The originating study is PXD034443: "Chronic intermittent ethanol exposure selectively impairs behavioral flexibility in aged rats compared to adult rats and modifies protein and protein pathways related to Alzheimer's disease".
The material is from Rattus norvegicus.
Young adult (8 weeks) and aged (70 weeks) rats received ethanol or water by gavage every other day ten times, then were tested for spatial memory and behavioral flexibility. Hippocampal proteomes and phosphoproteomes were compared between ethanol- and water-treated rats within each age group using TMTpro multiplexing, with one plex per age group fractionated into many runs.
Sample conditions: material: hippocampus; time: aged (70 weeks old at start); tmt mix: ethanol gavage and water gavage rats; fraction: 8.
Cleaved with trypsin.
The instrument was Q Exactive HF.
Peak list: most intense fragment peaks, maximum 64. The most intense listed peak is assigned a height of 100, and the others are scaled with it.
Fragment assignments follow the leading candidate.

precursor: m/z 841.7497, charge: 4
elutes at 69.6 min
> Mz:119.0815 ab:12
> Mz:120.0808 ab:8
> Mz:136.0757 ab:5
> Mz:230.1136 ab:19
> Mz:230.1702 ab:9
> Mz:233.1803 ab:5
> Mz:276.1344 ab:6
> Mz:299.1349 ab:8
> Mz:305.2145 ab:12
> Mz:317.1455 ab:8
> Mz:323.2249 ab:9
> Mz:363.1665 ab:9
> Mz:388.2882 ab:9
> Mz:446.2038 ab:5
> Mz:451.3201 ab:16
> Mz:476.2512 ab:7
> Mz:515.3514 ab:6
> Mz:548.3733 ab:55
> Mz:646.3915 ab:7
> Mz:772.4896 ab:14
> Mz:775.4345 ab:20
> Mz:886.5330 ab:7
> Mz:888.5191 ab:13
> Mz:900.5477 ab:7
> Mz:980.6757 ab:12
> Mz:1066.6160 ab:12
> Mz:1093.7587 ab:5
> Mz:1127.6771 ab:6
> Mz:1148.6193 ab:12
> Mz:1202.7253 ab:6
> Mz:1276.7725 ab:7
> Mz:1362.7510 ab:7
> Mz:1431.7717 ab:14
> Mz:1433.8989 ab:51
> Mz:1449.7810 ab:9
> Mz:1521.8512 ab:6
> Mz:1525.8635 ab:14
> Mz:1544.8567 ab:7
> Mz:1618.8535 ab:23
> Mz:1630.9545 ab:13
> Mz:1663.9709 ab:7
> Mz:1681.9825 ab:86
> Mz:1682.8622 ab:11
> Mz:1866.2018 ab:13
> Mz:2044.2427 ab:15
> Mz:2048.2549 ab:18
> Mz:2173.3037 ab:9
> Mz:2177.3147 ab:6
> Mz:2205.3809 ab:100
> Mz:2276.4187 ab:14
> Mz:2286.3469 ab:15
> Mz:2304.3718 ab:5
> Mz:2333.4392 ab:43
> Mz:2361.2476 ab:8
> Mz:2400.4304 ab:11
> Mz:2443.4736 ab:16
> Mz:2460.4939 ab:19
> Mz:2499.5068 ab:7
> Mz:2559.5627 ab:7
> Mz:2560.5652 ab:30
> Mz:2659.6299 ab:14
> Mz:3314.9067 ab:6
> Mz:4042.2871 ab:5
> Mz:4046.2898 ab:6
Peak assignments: 120.0808 -> imm(F); 230.1136 -> b2; 276.1344 -> FQ internal; 299.1349 -> b3-H2O; 305.2145 -> cleaved tag; 317.1455 -> b3; 363.1665 -> QSF internal; 446.2038 -> b4-H2O; 451.3201 -> y1; 476.2512 -> SFQL internal; 548.3733 -> y2; 772.4896 -> PELK(tmtpro) internal; 886.5330 -> PNEIK(tmtpro) internal; 980.6757 -> y3; 1093.7587 -> y4; 1433.8989 -> y7; 1866.2018 -> y8; 2205.3809 -> y11; 2276.4187 -> y12; 2333.4392 -> y13; 2443.4736 -> y14-H2O; 2560.5652 -> y15; 2659.6299 -> y16
Best match: TQSFQLVVQGAPELK(tmtpro)PNEIK(tmtpro)PK(tmtpro)
Assignment confidence: high, 99%
PTMs: a TMTpro tag on K15, a TMTpro tag on K20 and a TMTpro tag on K22
Chemical formula: C135[13C]21H258N32[15N]6O42
Theoretical neutral mass: 3362.9747 Da
Error: -1.5 ppm
Bonds covered: 13 of 21
Measured neutral mass: 3362.970 Da